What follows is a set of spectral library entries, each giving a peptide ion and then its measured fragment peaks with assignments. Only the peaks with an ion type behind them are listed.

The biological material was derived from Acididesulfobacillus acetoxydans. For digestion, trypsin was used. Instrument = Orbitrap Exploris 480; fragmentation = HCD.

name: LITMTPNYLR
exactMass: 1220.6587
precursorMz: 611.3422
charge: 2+
mzs: [136.0769,175.1196,197.1299,199.1816,205.1013,215.1407,227.1769,233.0968,310.2164,328.2234,331.6864,334.1453,382.2106,645.3361,662.3648,763.4148,894.4572,995.5032]
intensities: [509,839,413,5590,949,876,2300,931,662,1103,365,474,480,404,5649,3271,2254,9999]
ann: ["immonium Y","y1","internal-IT-H2O","a2","internal-TM-CO","internal-IT","b2","internal-TM","b3-H2O","b3","y5++","internal-TMT","y6++","y5-NH3","y5","y6","y7","y8"]
Estimated probability: 0.99

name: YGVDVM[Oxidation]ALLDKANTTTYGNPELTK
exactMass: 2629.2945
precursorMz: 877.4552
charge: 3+
mzs: [129.1030,136.0763,186.0890,221.0931,248.1629,320.1635,361.2476,435.1869,587.3463,758.4049,769.4047,826.9182,871.4452,883.4628,921.4716,940.0008,960.4749,975.5280,1017.0359,1022.5191,1040.0341,1049.0382,1098.5730,1099.0824,1123.5630,1124.0922,1147.5809,1156.0730,1224.6150,1338.6512,1409.6943]
intensities: [6829,9999,2953,8953,3415,2423,2173,9322,9107,8669,2228,2918,2572,5564,9331,4803,3144,5858,2985,7856,2364,9350,2244,4155,6223,2321,2217,5620,3405,3625,3298]
ann: ["y1-H2O","immonium Y","internal-AN","b2","y2","b3","y3","b4","y5","y7","y14++","y15++","precursor-H2O+++","y16++","y8","y17++","b9-H2O","y18++","y19-CH4SO++","y9","y19-H2O++","y19++","y20++","y20++ isotope","y10","y21-CH4SO++","y21-NH3++","y21++","y11","y12","y13"]
Estimated probability: 0.90

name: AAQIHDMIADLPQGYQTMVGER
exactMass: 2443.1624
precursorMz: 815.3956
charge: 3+
mzs: [101.0718,110.0717,136.0763,175.1198,283.1425,361.1854,533.7571,591.2970,624.7961,633.3052,692.3513,767.3527,820.4016,880.4391,983.4767,1040.4899,1066.5044,1151.5605,1179.5988]
intensities: [3926,2321,5824,1700,1830,1870,1820,1968,2056,9999,2277,2083,2955,3193,1628,5813,9674,1725,3725]
ann: ["immonium Q","immonium H","immonium Y","y1","internal-PQG","y3","b10++","y5","y11-NH3++","y11++","y6","b7","y7","b8","y8","y9","b10","y20++","b11"]
Estimated probability: 0.99